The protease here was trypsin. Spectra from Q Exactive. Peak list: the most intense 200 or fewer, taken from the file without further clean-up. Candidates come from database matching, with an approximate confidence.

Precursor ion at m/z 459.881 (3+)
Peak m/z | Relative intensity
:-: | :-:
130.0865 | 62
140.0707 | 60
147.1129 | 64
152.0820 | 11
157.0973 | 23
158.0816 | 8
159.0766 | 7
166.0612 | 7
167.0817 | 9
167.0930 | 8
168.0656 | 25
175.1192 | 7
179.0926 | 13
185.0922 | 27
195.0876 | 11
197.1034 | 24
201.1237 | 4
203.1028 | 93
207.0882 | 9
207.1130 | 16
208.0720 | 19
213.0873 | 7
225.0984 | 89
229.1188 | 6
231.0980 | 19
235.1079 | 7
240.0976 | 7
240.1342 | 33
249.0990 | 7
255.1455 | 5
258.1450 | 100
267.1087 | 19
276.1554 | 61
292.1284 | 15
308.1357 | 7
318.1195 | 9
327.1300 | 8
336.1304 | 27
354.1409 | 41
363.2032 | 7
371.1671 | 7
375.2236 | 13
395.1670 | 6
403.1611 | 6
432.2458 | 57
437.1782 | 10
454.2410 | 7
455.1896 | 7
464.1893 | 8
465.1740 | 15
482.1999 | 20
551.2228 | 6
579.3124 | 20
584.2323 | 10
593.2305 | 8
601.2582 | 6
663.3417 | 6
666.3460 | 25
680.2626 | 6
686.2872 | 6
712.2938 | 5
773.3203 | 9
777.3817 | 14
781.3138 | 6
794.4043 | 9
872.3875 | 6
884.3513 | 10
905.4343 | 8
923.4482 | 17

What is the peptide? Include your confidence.
TESHEQSFGVEK
Estimated confidence: 99%

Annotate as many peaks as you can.
* 258.1450 = y(2)-H2O
* 203.1028 = a(2)
* 225.0984 = int SH
* 147.1129 = y(1)
* 130.0865 = y(1)-NH3
* 276.1554 = y(2)
* 432.2458 = y(4)
* 354.1409 = int ESH
* 336.1304 = int ESH-H2O
* 666.3460 = y(6)
* 197.1034 = int SH-CO
* 157.0973 = int GV
* 579.3124 = y(5)
* 482.1999 = int SHEQ
* 231.0980 = b(2)
* 267.1087 = int HE
* 923.4482 = y(8)
* 207.1130 = int SF-CO
* 292.1284 = int SFG
* 777.3817 = y(7)-NH3
* 375.2236 = y(3)
* 437.1782 = b(4)-H2O
* 584.2323 = b(5)
* 207.0882 = int SH-H2O
* 794.4043 = y(7)
* 905.4343 = y(8)-H2O
* 235.1079 = int SF
* 249.0990 = int HE-H2O
* 213.0873 = b(2)-H2O
* 455.1896 = b(4)
* 229.1188 = int VE
* 781.3138 = b(7)-H2O
* 395.1670 = int HEQ
* 712.2938 = b(6)
* 201.1237 = int VE-CO

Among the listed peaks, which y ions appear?
y1, y2, y3, y4, y5, y6, y7 and y8.